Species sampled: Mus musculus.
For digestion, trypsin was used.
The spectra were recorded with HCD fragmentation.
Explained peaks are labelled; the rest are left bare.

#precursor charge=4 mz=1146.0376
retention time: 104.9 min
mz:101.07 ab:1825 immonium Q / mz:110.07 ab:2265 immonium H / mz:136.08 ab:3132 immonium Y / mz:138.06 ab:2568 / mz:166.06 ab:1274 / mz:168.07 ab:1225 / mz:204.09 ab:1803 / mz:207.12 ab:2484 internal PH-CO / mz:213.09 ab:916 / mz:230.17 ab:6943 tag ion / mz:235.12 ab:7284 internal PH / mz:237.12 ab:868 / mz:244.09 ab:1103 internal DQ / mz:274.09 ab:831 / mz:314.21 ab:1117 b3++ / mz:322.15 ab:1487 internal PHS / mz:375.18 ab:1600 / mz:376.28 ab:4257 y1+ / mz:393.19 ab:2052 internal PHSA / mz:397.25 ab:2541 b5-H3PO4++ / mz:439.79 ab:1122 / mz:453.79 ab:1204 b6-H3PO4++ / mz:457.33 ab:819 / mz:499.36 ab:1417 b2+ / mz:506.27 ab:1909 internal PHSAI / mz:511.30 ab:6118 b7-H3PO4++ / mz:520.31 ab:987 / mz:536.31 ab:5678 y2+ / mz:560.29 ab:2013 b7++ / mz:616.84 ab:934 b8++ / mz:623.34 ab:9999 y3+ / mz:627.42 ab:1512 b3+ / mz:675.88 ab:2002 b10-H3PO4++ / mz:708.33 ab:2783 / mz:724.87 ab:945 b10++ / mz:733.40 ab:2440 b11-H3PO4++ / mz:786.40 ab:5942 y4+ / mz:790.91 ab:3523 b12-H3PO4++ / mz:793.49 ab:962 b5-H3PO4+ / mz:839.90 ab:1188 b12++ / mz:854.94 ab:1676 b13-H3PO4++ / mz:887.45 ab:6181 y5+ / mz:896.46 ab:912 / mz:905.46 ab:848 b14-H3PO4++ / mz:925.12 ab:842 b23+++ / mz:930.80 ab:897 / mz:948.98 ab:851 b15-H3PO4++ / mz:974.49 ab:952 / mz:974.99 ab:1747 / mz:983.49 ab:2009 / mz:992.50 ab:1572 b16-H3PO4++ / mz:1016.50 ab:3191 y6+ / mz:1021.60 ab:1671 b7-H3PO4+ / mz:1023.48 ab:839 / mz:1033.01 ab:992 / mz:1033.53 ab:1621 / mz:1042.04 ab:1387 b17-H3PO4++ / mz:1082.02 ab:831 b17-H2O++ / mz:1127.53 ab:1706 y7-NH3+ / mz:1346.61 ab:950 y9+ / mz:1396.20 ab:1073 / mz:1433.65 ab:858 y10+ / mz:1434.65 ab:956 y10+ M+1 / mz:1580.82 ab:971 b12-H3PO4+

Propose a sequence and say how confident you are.
[TMT6plex]-IRQPS[Phospho]IDLTDDDQTSSVPHSAISDIM[Oxidation]SSDQETYSC[Carbamidomethyl]K[TMT6plex] [firm]

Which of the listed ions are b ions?
b2, b3, b7, b8, b10, b12 and b23.